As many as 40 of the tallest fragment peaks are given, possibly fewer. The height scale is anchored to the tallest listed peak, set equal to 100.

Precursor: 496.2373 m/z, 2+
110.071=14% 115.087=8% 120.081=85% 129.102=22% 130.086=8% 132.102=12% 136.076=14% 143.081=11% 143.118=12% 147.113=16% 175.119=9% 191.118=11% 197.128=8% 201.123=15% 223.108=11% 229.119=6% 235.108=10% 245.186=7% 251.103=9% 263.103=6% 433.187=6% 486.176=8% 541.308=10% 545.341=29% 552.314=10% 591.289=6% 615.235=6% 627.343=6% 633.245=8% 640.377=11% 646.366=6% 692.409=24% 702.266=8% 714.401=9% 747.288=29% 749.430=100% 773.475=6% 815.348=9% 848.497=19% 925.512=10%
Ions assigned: 110.071 = imm H, 120.081 = imm F, 132.102 = y1, 245.186 = y2, 486.176 = b4, 615.235 = b5-H2O, 633.245 = b5, 747.288 = b6
Proposed sequence: C(cam)SHTFNLL
Confidence: 75%

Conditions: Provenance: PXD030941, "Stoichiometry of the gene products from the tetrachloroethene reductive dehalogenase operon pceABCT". For digestion, trypsin was used. Note that the instrument was Orbitrap Exploris 480.